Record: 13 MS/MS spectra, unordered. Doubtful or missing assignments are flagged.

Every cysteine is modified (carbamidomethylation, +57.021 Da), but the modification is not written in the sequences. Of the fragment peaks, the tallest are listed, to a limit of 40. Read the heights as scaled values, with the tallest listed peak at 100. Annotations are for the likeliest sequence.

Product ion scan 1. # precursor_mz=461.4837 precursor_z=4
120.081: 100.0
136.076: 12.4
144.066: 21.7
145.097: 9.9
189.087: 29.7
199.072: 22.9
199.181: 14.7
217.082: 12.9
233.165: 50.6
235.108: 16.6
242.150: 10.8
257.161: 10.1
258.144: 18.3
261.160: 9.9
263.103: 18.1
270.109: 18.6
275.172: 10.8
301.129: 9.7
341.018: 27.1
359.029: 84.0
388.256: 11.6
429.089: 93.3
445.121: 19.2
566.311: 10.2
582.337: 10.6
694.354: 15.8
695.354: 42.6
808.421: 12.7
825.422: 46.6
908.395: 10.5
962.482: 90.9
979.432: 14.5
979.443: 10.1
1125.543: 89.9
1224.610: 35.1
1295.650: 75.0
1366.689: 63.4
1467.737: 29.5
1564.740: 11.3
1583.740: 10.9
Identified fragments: 275.172 y2 +QK | 388.256 y3 +L | 582.337 y5 +GH | 825.422 y7 +NE | 962.482 y8 +H | 1125.543 y9 +Y | 1224.610 y10 +V | 1295.650 y11 +A | 1366.689 y12 +A | 1467.737 y13 +T | 261.160 b2 +LF | 257.161 y2-H2O | 258.144 y2-NH3 | 694.354 y6-NH3 | 1564.740 y14-H2O | 233.165 a2 | 189.087 internal-DT-CO | 199.072 internal-DT-H2O | 217.082 internal-DT | 235.108 internal-FD-CO | 242.150 internal-LQ | 263.103 internal-FD | 301.129 internal-YH | 120.081 imm. F | 136.076 imm. Y
Likeliest peptide: LFDTAAVYHNEGHLQK (0.99)
Calculated monoisotopic mass: 1841.9060 Da | Precursor error: -0.2 ppm | Cleavages seen: 11 of 15 | Source protein: Uncharacterized protein LOC113495977 (LOC113495977, A0A7E5VRM7) | Order not fixed by the main ion series: L1-F2, N10-E11, G12-H13, Q15-K16

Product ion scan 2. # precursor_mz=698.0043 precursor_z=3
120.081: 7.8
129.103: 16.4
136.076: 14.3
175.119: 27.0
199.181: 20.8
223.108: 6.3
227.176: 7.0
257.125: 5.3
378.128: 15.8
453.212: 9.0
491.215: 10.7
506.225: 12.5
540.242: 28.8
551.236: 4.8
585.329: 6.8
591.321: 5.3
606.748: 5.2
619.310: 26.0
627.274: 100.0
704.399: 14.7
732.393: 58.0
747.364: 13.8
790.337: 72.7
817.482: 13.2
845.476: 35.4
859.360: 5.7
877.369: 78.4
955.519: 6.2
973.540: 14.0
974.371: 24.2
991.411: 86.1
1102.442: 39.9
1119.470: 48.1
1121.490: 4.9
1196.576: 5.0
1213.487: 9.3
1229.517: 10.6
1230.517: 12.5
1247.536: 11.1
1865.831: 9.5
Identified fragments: 175.119 y1 +R | 453.212 y3 +YD | 540.242 y4 +S | 627.274 y5 +S | 790.337 y6 +Y | 877.369 y7 +S | 991.411 y8 +N | 1119.470 y9 +Q | 1247.536 y10 +Q | 1865.831 y15 | 227.176 b2 +LL | 585.329 b5 +KDD | 732.393 b6 +F | 845.476 b7 +L | 973.540 b8 +Q | 859.360 y7-H2O | 1102.442 y9-NH3 | 551.236 y9-H2O++ | 1229.517 y10-H2O | 955.519 b8-H2O | 199.181 a2 | 704.399 a6 | 817.482 a7 | 257.125 internal-QQ | 378.128 internal-DDF | 491.215 internal-DDFL | 506.225 internal-KDDF | 120.081 imm. F | 136.076 imm. Y | 1230.517 y10-H2O iso1
Likeliest peptide: LLKDDFLQQNSYSSYDR (0.99)
Calculated monoisotopic mass: 2090.9909 Da | Precursor error: +0.1 ppm | Cleavages seen: 12 of 16 | Order not fixed by the main ion series: K3-D5, Y15-D16

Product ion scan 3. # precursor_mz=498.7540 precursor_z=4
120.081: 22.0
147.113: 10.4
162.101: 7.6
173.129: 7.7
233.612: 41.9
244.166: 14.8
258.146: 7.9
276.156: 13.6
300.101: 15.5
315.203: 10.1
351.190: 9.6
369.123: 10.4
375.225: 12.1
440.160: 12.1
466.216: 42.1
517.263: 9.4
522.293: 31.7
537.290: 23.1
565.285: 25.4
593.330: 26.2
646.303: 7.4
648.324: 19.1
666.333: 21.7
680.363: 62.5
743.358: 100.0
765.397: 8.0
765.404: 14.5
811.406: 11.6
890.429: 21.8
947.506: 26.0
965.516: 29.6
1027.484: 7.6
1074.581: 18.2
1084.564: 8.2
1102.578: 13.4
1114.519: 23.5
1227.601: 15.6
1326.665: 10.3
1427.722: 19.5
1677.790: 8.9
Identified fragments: 147.113 y1 +K | 244.166 y2 +P | 315.203 y3 +A | 517.263 y5 +SD | 646.303 y6 +E | 743.358 y7 +P | 890.429 y8 +F | 1027.484 y9 +H | 1114.519 y10 +S | 1227.601 y11 +I | 1326.665 y12 +V | 1427.722 y13 +T | 351.190 b3 +RGH | 466.216 b4 +D | 233.612 b4++ | 565.285 b5 +V | 666.333 b6 +T | 765.397 b7 +V | 965.516 b9 +IS | 1102.578 b10 +H | 1677.790 b15 | 648.324 b6-H2O | 947.506 b9-H2O | 1084.564 b10-H2O | 537.290 a5 | 1074.581 a10 | 120.081 imm. F
Likeliest peptide: RGHDVTVISHFPESDAPK (0.99)
Calculated monoisotopic mass: 1990.9861 Da | Precursor error: +0.4 ppm | Cleavages seen: 14 of 17 | Source protein: UDP-glucuronosyltransferase (LOC113496210, A0A7E5VSP3) | Order not fixed by the main ion series: R1-H3, S14-D15

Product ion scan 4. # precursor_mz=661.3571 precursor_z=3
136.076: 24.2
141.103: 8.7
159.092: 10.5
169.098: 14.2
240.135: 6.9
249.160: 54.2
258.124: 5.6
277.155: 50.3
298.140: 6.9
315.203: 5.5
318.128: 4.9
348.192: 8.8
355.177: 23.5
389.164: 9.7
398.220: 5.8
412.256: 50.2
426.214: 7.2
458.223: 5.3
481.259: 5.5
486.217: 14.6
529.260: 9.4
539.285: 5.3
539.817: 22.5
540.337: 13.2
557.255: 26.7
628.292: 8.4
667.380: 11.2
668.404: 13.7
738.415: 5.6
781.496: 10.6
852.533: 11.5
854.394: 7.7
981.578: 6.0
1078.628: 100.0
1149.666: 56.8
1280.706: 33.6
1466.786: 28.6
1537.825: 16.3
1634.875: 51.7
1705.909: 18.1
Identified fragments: 315.203 y3 +PAK | 412.256 y4 +P | 668.404 y6 +QK | 781.496 y7 +L | 852.533 y8 +A | 981.578 y9 +E | 1078.628 y10 +P | 539.817 y10++ | 1149.666 y11 +A | 1280.706 y12 +M | 1466.786 y13 +W | 1537.825 y14 +A | 1634.875 y15 +P | 1705.909 y16 +A | 277.155 b2 +LY | 348.192 b3 +A | 249.160 a2 | 141.103 internal-AP-CO | 169.098 internal-AP | 240.135 internal-APA | 258.124 internal-AW | 298.140 internal-APE | 318.128 internal-WM | 355.177 internal-PAW | 389.164 internal-AWM | 426.214 internal-APAW | 486.217 internal-PAWM | 539.285 internal-PEALQ | 557.255 internal-PAWMA | 667.380 internal-PEALQK | 136.076 imm. Y | 159.092 imm. W
Likeliest peptide: LYAPAWMAPEALQKPPAK (0.99)
Calculated monoisotopic mass: 1981.0495 Da | Precursor error: -0.0 ppm | Cleavages seen: 13 of 17 | Source protein: Integrin-linked protein kinase (LOC113497766, A0A7E5VY61) | Order not fixed by the main ion series: L1-Y2, Q13-K14, P16-K18

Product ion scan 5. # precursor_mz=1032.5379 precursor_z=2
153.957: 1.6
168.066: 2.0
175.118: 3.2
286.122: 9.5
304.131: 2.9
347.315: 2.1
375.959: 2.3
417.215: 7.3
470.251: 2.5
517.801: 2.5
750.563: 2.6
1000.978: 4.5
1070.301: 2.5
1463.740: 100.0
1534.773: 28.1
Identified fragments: 175.118 y1 +R | 1463.740 y13 | 1534.773 y14 +A | 304.131 b3 +ATM | 417.215 b4 +L | 286.122 b3-H2O
Likeliest peptide: ATMLLAPLTYTLAAEEAER (0.90)
Calculated monoisotopic mass: 2063.0609 Da | Precursor error: +0.2 ppm | Cleavages seen: 5 of 18 | Order not fixed by the main ion series: A1-M3, P7-E18

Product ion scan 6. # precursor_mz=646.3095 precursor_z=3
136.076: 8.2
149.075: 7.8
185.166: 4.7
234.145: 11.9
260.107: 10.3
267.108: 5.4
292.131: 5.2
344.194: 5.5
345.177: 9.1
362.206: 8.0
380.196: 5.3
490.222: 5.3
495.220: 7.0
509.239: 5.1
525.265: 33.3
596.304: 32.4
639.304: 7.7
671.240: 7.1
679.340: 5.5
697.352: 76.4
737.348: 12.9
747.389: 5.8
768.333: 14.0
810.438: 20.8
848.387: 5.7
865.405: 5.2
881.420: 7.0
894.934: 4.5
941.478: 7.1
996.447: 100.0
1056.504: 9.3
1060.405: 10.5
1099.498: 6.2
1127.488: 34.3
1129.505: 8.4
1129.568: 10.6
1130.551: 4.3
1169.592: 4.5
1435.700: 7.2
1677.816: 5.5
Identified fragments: 234.145 y2 +SK | 362.206 y3 +Q | 525.265 y4 +Y | 596.304 y5 +A | 697.352 y6 +T | 810.438 y7 +L | 941.478 y8 +M | 1056.504 y9 +D | 1169.592 y10 +L | 1435.700 y12 +HE | 1677.816 y14 +LE | 260.107 b2 +MQ | 768.333 b6 | 881.420 b7 +L | 996.447 b8 +D | 1127.488 b9 +M | 344.194 y3-H2O | 345.177 y3-NH3 | 679.340 y6-H2O | 894.934 y15-NH3++ | 1099.498 a9 | 267.108 internal-EH | 292.131 internal-YQ | 380.196 internal-LEH | 495.220 internal-HELD | 509.239 internal-LEHE | 136.076 imm. Y
Likeliest peptide: MQLEHELDMLTAYQSK (0.99)
Calculated monoisotopic mass: 1935.9070 Da | Precursor error: -0.2 ppm | Cleavages seen: 11 of 15 | Order not fixed by the main ion series: M1-Q2, L3-E4, H5-E6, S15-K16

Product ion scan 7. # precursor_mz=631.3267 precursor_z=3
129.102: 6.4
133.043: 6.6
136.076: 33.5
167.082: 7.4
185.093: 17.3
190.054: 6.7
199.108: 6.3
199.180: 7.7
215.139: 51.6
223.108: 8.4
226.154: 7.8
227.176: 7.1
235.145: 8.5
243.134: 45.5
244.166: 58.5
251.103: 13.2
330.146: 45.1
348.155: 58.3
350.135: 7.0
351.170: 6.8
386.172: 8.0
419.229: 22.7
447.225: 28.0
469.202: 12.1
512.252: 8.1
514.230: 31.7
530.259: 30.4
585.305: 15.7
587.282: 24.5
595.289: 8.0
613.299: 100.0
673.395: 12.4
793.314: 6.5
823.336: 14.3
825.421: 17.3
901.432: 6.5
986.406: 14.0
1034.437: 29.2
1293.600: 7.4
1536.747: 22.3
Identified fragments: 244.166 y2 +PK | 673.395 y7 | 1536.747 y14 | 825.421 y15++ +I | 243.134 b2 +LE | 129.102 y1-H2O | 226.154 y2-H2O | 215.139 a2 | 136.076 imm. Y
Likeliest peptide: LEIYDNKDEVSTGAIPK (0.90)
Calculated monoisotopic mass: 1890.9575 Da | Precursor error: +0.4 ppm | Cleavages seen: 4 of 16 | Source protein: Fibroblast growth factor receptor substrate 2 (LOC113505770, A0A7E5WU70) | Order not fixed by the main ion series: L1-E2, Y4-V10, S11-I15, P16-K17

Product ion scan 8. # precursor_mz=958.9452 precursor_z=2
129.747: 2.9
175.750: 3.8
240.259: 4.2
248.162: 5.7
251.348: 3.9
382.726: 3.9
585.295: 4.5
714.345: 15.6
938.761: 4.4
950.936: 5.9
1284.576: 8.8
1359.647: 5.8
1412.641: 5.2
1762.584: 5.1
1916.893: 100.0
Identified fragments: 248.162 y2 +TK | 714.345 b6 | 1284.576 b11 | 1412.641 b12 +Q | 1916.893 parent
Likeliest peptide: RVAEEEPSQEEQQETK (0.90)
Calculated monoisotopic mass: 1915.8759 Da | Precursor error: -0.0 ppm | Cleavages seen: 4 of 15 | Source protein: protein-serine/threonine phosphatase (LOC113505975, A0A7E5WWV2) | Order not fixed by the main ion series: R1-E6, P7-E11, Q13-E14, T15-K16

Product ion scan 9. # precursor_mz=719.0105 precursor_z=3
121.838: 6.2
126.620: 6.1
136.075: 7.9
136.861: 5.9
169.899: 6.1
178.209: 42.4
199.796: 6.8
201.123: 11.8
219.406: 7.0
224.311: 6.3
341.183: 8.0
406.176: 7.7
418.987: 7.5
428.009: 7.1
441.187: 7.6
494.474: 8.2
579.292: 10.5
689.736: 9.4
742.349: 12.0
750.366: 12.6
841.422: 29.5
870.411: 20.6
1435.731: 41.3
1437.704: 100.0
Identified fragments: 870.411 y7 | 579.292 b6 | 742.349 b7 +Y | 841.422 b8 +V | 136.075 imm. Y
Likeliest peptide: DAIHAAYVAGTNTTDDLHNR (0.60); alternatively something else (0.40)

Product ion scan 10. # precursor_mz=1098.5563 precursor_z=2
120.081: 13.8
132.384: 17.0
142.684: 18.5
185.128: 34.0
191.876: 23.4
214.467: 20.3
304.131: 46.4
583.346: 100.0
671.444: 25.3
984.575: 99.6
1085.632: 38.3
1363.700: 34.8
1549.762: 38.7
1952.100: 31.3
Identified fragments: 671.444 y6 | 984.575 y9 +PTD | 1085.632 y10 +T | 1363.700 y12 +DY | 1549.762 y14 +GE | 185.128 b2 +LA
Likeliest peptide: LAIADYGEDYTPTDLGQLLK (0.90)
Calculated monoisotopic mass: 2195.0998 Da | Precursor error: -0.8 ppm | Cleavages seen: 6 of 19 | Source protein: Uncharacterized protein LOC113503883 (LOC113503883, A0A7E5WNA4) | Order not fixed by the main ion series: L1-A2, I3-Y6, G7-E8, D9-Y10, P12-D14, L15-K20

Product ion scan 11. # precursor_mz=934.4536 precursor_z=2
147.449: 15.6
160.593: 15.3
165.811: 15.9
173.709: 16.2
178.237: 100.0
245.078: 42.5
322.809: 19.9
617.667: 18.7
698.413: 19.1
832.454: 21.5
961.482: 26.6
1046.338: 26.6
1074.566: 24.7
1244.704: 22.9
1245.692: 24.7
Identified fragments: 832.454 y8 | 961.482 y9 +E | 1074.566 y10 +I | 245.078 b2 +DE
Likeliest peptide: DEFTMGLIELGADSIEK (0.90)
Calculated monoisotopic mass: 1866.8921 Da | Precursor error: +0.3 ppm | Cleavages seen: 4 of 16 | Source protein: Defective in cullin neddylation protein (LOC113492966, A0A7E5VE53) | Order not fixed by the main ion series: D1-E2, F3-L7, L10-K17

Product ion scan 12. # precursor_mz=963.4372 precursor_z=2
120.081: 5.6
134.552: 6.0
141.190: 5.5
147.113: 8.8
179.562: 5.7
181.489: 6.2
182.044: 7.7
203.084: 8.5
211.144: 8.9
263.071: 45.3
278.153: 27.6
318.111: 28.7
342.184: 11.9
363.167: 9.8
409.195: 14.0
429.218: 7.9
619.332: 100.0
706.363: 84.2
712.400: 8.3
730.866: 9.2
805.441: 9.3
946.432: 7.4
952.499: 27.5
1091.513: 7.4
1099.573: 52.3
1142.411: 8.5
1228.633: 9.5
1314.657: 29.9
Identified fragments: 147.113 y1 +K | 278.153 y2 +M | 409.195 y3 +M | 619.332 y5 +PL | 706.363 y6 +S | 805.441 y7 +V | 952.499 y8 +F | 1099.573 y9 +F | 1314.657 y11 +SQ | 203.084 b2 +AM | 318.111 b3 +D | 211.144 internal-PL | 263.071 internal-DM[+15.9949] | 342.184 internal-PLM | 363.167 internal-FSQ | 429.218 internal-SPLM | 120.081 imm. F
Likeliest peptide: AMDM[+15.9949]FSQFFVSPLMMK (0.99)
Calculated monoisotopic mass: 1924.8596 Da | Precursor error: +0.2 ppm | Cleavages seen: 11 of 15 | Order not fixed by the main ion series: A1-M2, M4-F5, S6-Q7, P12-L13

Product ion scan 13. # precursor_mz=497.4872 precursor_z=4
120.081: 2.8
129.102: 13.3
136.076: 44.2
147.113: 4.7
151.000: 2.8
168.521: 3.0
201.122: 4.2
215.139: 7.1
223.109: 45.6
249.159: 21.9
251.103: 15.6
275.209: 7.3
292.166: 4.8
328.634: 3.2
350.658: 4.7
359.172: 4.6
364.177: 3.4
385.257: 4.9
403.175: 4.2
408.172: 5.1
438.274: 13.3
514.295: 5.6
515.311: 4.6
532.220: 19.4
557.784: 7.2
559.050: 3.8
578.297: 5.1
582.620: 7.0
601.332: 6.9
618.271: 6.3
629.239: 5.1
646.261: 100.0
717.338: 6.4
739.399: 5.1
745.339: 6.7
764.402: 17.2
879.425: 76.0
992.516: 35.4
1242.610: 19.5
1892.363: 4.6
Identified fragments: 147.113 y1 +K | 275.209 y2 +K | 438.274 y3 +Y | 601.332 y4 +Y | 764.402 y5 +Y | 879.425 y6 +D | 992.516 y7 +I | 578.297 y8++ +Y | 1242.610 y9 +S | 403.175 b3 +MRD | 532.220 b4 +E | 646.261 b5 +N | 745.339 b6 +V | 129.102 y1-H2O | 629.239 b5-NH3 | 408.172 b7-NH3++ | 618.271 a5 | 717.338 a6 | 223.109 internal-SY-CO | 251.103 internal-SY | 292.166 internal-YK | 136.076 imm. Y
Likeliest peptide: MRDENVSYIDYYYKK (0.99)
Calculated monoisotopic mass: 1985.9193 Da | Precursor error: +0.2 ppm | Cleavages seen: 12 of 14 | Source protein: Piwi-like protein Siwi (LOC113497222, A0A7E5VWI4) | Order not fixed by the main ion series: M1-D3

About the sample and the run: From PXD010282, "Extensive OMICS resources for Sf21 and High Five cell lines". Organisms in this study: Spodoptera frugiperda and Trichoplusia ni. The protease here was trypsin. Multiply charged fragments may be listed at their singly charged m/z, since the data were charge-deconvoluted.